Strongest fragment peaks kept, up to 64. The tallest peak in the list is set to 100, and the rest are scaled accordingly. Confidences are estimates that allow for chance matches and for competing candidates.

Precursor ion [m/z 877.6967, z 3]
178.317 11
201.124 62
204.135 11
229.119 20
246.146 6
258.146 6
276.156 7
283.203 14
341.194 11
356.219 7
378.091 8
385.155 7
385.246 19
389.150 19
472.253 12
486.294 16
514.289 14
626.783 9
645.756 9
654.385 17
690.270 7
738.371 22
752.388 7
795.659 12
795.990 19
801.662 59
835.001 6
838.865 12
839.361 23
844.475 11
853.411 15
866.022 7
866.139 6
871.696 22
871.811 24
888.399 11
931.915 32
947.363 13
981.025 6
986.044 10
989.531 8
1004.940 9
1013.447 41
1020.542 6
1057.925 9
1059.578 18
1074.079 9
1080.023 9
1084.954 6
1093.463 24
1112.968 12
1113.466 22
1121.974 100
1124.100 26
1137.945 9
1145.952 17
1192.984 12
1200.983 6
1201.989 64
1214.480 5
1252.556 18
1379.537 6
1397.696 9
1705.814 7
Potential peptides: no peptide assigned

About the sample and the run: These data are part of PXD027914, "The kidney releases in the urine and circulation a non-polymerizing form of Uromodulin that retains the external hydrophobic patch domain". Sample from Homo sapiens. Experimental condition: method: Orbitrap Fusion Lumos, trypsin digest, EThcD. The peptides come from proteins digested with trypsin. MS/MS fragmentation: HCD.